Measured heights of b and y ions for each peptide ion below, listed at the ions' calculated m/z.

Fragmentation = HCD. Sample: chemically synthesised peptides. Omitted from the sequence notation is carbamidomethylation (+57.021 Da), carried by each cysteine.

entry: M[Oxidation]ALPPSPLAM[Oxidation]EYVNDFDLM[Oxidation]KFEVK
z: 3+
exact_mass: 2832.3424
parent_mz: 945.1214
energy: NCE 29
MZ: [147.113,219.080,246.181,332.164,375.224,429.217,455.757,522.292,586.805,613.301,650.387,701.340,710.354,797.423,832.405,910.507,1005.963,1025.534,1111.031,1154.547,1156.536,1170.553,1172.602,1203.074,1251.600,1287.629,1308.142,1343.661,1401.672,1500.740]
i: [0.037,0.763,0.062,1.000,0.018,0.026,0.010,0.079,0.029,0.011,0.051,0.018,0.028,0.027,0.009,0.056,0.010,0.035,0.080,0.040,0.015,0.014,0.062,0.076,0.750,0.023,0.016,0.010,0.049,0.021]
ion: ["y1","b2","y2","b3","y3","b4","y7++","y4","y9++","b6","y5","y11++","b7","y6","y13++","y7","y16++","y8","y18++","y19++","b20++","b11","y9","y20++","y21++","y10","y22++","y23++","y11","y12"]

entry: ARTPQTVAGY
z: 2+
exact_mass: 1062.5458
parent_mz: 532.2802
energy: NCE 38
MZ: [182.081,228.146,239.103,277.656,310.140,328.180,329.193,377.714,413.233,426.246,554.305,655.352,754.421,825.458,882.479]
i: [1.000,0.055,0.603,0.058,0.085,0.094,0.094,0.022,0.005,0.022,0.254,0.515,0.285,0.207,0.178]
ion: ["y1","b2","y2","b5++","y3","b6++","b3","b7++","b8++","b4","b5","b6","b7","b8","b9"]

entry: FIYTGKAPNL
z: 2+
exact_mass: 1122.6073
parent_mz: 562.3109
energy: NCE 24
MZ: [132.102,246.145,261.160,343.198,414.235,424.223,432.235,439.742,488.777,496.764,525.271,542.330,599.351,700.399,710.387,781.424,863.462,878.477,976.546,992.520]
i: [0.033,0.011,0.464,0.067,0.040,0.076,0.137,0.005,0.012,0.023,0.039,0.018,0.232,0.312,0.010,0.039,1.000,0.010,0.018,0.024]
ion: ["y1","y2","b2","y3","y4","b3","y8++","b8++","y9++","b9++","b4","y5","y6","y7","b6","b7","y8","b8","y9","b9"]

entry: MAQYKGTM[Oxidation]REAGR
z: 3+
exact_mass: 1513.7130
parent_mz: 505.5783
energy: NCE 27
MZ: [175.119,203.085,303.178,331.143,418.706,432.220,447.217,511.264,542.257,592.796,656.825,692.344]
i: [0.026,0.230,0.035,0.288,0.035,0.358,0.361,0.435,0.022,1.000,0.921,0.665]
ion: ["y1","b2","y3","b3","y7++","y4","y8++","y9++","b9++","y10++","y11++","y12++"]

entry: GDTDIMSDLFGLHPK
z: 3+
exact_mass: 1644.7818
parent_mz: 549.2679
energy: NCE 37
MZ: [147.113,173.056,244.166,274.103,276.169,349.703,381.224,389.130,494.309,502.214,507.274,551.330,698.398,811.482,926.509,1013.541,1144.582]
i: [0.359,0.461,0.789,0.115,0.064,0.158,0.356,0.193,0.072,0.075,0.115,1.000,0.962,0.257,0.255,0.664,0.269]
ion: ["y1","b2","y2","b3","y5++","y6++","y3","b4","y4","b5","y9++","y5","y6","y7","y8","y9","y10"]

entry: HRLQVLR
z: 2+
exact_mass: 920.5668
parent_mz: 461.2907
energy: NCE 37
MZ: [175.119,268.159,288.203,294.167,317.693,374.235,387.271,392.761,407.251,515.330,535.310,628.414,634.378,747.462]
i: [1.000,0.174,0.099,0.148,0.142,0.041,0.052,0.138,0.046,0.116,0.255,0.699,0.245,0.171]
ion: ["y1","b4++","y2","b2","b5++","b6++","y3","y6++","b3","y4","b4","y5","b5","b6"]

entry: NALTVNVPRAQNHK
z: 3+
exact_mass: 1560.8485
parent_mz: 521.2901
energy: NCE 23
MZ: [147.113,186.087,284.172,299.171,400.219,425.736,475.270,483.280,532.291,581.826,582.828,632.349,688.891,724.410,850.464]
i: [0.010,0.262,0.005,0.204,0.046,0.021,0.014,0.022,0.115,0.232,0.022,1.000,0.956,0.059,0.007]
ion: ["y1","b2","y2","b3","b4","y7++","y8++","b9++","y9++","y10++","b11++","y11++","y12++","y13++","y7"]